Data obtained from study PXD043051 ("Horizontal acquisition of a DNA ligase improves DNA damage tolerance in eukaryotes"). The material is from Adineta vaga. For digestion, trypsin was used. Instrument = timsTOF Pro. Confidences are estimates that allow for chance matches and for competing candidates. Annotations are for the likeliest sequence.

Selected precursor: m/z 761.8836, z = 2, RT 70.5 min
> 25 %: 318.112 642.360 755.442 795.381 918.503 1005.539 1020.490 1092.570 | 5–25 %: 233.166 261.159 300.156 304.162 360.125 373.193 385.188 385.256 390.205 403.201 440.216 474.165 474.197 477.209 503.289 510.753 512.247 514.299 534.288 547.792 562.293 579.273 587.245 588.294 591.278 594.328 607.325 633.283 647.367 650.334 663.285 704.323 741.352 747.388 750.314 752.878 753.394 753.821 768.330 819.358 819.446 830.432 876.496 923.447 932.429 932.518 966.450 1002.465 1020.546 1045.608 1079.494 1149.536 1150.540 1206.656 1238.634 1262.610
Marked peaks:
y3	385.256
y4	514.299
y5	642.360
y6	755.442
y7	918.503
y8	1005.539
y9	1092.570
b3	318.112
b7	768.330
y10-18(2+)	594.328
b6-18	587.245
b7-18	750.314
prec-18(2+)	752.878
int DAL	300.156
Interpretation: MDALSSYLQEPLR (high)
Monoisotopic mass: 1521.7497 Da
Precursor mass error: +1.9 ppm
Matched intensity: 47%
Bond coverage: 8 of 12
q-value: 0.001
Observed mass: 1521.753 Da
Order not fixed by the main ion series: M1-A3, P11-R13